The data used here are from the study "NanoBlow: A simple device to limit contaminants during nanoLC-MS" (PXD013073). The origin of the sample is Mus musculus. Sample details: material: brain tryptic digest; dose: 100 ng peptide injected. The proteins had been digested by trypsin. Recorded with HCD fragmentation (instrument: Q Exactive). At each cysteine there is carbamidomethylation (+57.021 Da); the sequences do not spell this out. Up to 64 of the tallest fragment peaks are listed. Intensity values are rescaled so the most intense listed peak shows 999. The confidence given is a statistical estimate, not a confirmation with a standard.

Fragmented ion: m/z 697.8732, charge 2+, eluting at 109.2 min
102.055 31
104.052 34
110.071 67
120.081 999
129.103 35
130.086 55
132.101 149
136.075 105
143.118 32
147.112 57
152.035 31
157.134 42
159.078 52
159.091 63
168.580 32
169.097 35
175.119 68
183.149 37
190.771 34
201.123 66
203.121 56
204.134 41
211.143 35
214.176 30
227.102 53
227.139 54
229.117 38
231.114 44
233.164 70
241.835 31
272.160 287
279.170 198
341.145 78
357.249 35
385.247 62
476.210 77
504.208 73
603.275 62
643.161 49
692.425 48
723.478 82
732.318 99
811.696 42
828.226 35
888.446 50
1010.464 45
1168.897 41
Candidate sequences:
- TGLIPENYVEFL	90%
PTMs: none; Calculated mass: 1393.7129 Da; Precursor error: +13.6 ppm; Protein's organism: Mus musculus; Observed mass: 1393.732 Da
Peak assignments: 102.055 is immonium E, 120.081 is immonium F, 132.101 is y1+, 136.075 is immonium Y, 159.078 is b2+, 183.149 is internal IP-CO, 201.123 is internal VE-CO, 211.143 is internal IP, 227.102 is internal PE, 229.117 is internal VE, 272.160 is b3+, 279.170 is y2+, 341.145 is internal PEN, 357.249 is a4+, 385.247 is b4+, 504.208 is internal PENY, 603.275 is internal PENYV, 732.318 is internal PENYVE, 888.446 is b8+, 1010.464 is y8+